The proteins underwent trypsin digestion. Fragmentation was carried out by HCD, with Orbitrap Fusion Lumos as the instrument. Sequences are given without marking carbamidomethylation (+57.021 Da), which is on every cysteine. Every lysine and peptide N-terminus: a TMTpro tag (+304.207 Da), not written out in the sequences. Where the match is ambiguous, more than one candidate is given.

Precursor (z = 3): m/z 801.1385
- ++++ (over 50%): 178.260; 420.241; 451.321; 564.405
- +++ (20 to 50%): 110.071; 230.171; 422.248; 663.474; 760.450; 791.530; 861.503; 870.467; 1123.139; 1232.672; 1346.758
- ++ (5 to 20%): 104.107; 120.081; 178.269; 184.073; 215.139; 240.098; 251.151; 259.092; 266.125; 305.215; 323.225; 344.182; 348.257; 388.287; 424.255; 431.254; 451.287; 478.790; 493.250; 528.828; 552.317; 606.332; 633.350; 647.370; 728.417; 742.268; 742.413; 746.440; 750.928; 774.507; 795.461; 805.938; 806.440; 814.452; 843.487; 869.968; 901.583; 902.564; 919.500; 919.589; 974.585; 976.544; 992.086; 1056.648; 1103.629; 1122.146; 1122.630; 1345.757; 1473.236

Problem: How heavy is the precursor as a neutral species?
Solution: 2400.394 Da [(m/z − 1.00728) × 3].

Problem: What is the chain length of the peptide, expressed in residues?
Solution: Number of residues: 16.

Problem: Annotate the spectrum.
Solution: 451.321 y1 +K, 564.405 y2 +L, 663.474 y3 +V, 791.530 y4 +Q, 919.589 y5 +Q, 1056.648 y6 +H, 528.828 y6^2, 420.241 b1 +N(deam), 647.370 b4 +GGL, 760.450 b5 +I, 861.503 b6 +T, 974.585 b7 +L, 1103.629 b8 +E, 1232.672 b9 +E, 1345.757 b10 +L, 805.938 b12^2 +HQ, 869.968 b13^2 +Q, 919.500 b14^2 +V, 774.507 y4-17, 902.564 y5-17, 843.487 b6-18, 795.461 precursor-17^3, 215.139 internal-IT, 251.151 internal-LH, 259.092 internal-EE, 266.125 internal-HQ, 344.182 internal-TLE, 493.250 internal-HQQV, 110.071 Imm-H, 305.215 whole tag, 806.440 b12^2 13C, 1346.758 b10 13C

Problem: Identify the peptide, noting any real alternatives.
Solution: {"N(deam)GGLITLEELHQQVLK": "confident, 99%"}

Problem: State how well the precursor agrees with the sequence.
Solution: m/z calculated: 801.1364. Resulting error: +2.6 ppm.